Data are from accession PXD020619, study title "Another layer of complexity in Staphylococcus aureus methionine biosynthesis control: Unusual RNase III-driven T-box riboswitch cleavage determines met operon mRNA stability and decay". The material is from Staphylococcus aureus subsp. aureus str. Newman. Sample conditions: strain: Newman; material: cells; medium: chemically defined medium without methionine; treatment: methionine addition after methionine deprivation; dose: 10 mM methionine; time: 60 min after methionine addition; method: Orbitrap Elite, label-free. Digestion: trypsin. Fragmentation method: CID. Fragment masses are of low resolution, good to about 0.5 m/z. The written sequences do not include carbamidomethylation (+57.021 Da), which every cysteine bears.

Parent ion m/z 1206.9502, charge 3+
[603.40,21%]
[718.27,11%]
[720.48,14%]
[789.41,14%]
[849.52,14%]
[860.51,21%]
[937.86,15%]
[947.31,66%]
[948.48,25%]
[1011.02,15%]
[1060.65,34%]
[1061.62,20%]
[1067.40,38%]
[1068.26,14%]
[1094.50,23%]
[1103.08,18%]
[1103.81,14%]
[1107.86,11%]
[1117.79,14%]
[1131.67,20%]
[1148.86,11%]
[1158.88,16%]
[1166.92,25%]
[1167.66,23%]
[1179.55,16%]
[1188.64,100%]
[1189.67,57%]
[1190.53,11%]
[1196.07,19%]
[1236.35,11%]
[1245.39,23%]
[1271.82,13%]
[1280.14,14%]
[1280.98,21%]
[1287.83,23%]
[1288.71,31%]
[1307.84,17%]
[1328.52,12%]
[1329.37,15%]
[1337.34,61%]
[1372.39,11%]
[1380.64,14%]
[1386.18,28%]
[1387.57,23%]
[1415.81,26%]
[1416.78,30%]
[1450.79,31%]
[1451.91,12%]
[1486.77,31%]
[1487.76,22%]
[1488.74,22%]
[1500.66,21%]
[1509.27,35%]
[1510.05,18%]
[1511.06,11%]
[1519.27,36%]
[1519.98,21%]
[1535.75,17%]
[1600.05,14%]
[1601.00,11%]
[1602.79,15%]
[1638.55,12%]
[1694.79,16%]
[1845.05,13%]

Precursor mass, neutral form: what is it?
It comes to 3617.829 Da, via (m/z − 1.00728) × 3.

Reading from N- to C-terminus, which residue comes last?
Arginine, R.

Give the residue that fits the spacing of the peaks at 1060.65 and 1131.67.
The match is alanine (A): gap 71.02, residue mass 71.04.

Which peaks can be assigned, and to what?
y(5): 603.40
y(6): 718.27
y(7): 789.41
y(8): 860.51
y(10): 1060.65
y(11): 1131.67
y(12): 1188.64
y(13): 1287.83
y(14): 1415.81
y(15): 1486.77
y(16): 1600.05
y(21)^2: 1107.86
y(26)^2: 1386.18
b(7): 720.48
b(8): 849.52
b(19)^2: 1067.40
b(21)^2: 1166.92
b(24)^2: 1280.14
b(26)^2: 1380.64
b(32)^2: 1694.79
b(12)-18: 1288.71
y(10) 13C: 1061.62
y(12) 13C: 1189.67
y(15) 13C: 1487.76
y(16) 13C: 1601.00

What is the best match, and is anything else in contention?
VAVEALHENSQKVENKNEIAQVGAISAADEEIGR
Chance of being right: 0.99
Close rivals: none in contention

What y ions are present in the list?
y5, y6, y7, y8, y10, y11, y12, y13, y14, y15, y16, y21 and y26.